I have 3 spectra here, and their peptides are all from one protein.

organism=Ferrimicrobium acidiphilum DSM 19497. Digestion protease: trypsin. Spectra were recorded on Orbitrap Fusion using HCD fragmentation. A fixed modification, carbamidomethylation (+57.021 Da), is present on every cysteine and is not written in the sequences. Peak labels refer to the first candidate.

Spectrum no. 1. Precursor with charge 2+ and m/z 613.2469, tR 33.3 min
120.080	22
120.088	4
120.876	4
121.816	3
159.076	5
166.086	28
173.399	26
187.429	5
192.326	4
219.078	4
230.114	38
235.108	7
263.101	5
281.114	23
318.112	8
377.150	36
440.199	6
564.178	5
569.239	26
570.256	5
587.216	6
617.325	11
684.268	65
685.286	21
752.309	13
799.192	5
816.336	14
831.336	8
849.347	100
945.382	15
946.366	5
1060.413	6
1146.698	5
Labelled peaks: 120.080: imm. F | 159.076: b(2)+ | 166.086: y(1)+ | 230.114: b(3)+ | 263.101: y(2)-H2O+ | 281.114: y(2)+ | 318.112: internal GME | 377.150: b(4)+ | 440.199: internal PPGGM | 569.239: internal PPGGME | 587.216: internal PGGMED | 816.336: b(9)+ | 831.336: y(8)-H2O+ | 849.347: y(8)+ | 945.382: b(10)+ | 1060.413: b(11)+
Putative peptide: SAAM(ox)PPGGMEDF, probability 99%

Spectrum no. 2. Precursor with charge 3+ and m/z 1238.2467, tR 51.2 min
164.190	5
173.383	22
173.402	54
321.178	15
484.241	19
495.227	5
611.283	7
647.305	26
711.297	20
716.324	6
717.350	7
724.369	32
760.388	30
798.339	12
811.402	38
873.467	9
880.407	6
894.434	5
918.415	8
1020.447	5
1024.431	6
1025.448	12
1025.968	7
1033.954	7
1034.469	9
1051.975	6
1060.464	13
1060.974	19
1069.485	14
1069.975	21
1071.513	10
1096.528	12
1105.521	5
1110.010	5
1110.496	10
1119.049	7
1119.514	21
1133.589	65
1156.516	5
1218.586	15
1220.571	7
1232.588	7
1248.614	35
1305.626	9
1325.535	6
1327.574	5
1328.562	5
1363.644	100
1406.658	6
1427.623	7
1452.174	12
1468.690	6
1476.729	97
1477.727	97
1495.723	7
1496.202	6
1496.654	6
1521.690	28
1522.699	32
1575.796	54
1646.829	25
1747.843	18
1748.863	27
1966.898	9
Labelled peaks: 321.178: y(3)+ | 484.241: y(4)+ | 495.227: internal SPYF | 611.283: b(5)+ | 647.305: y(5)+ | 711.297: internal PYFSTD | 724.369: b(6)+ | 760.388: y(6)+ | 811.402: b(7)+ | 873.467: y(7)+ | 1025.448: b(18)-NH3++ | 1033.954: b(18)++ | 1060.464: b(19)-H2O++ | 1060.974: b(19)-H2O++ iso1 | 1069.485: b(19)++ | 1071.513: b(9)+ | 1096.528: y(19)++ | 1110.010: b(20)-H2O++ | 1110.496: b(20)-NH3++ | 1133.589: y(9)+ | 1218.586: b(10)+ | 1248.614: y(10)+ | 1305.626: b(11)+ | 1363.644: y(11)+ | 1406.658: b(12)+ | 1476.729: y(12)+ | 1477.727: y(12)+ iso1 | 1521.690: b(13)+ | 1522.699: b(13)+ iso1 | 1575.796: y(13)+ | 1646.829: y(14)+
Putative peptide: FDKGYISPYFSTDPESMTAVLDDPYILYYSSK, probability 99%

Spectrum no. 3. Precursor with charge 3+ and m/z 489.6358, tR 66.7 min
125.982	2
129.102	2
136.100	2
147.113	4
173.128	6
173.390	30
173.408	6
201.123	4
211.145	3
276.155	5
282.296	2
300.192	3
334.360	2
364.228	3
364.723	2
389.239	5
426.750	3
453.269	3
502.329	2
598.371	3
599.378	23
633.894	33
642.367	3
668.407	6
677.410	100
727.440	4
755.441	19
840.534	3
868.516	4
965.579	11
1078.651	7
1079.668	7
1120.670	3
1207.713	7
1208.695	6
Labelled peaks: 129.102: y(1)-H2O+ | 147.113: y(1)+ | 173.128: a(2)+ | 201.123: b(2)+ | 211.145: internal LP | 276.155: y(2)+ | 300.192: y(5)++ | 389.239: y(3)+ | 453.269: internal PLLE | 502.329: y(4)+ | 598.371: y(10)++ | 599.378: y(5)+ | 633.894: y(11)++ | 668.407: y(12)-H2O++ | 677.410: y(12)++ | 755.441: b(7)+ | 840.534: a(8)+ | 868.516: b(8)+ | 965.579: b(9)+ | 1078.651: b(10)+
Putative peptide: ISAIRDVLPLLEK, probability 99%

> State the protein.
Chaperonin GroEL (groL2, A0A0D8FWT3).

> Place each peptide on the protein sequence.
FDKGYISPYFSTDPESMTAVLDDPYILYYSSK (193-224), ISAIRDVLPLLEK (225-237), SAAMPPGGMEDF (530-541).

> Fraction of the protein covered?
Sequence coverage is 11% (57 of 541 residues).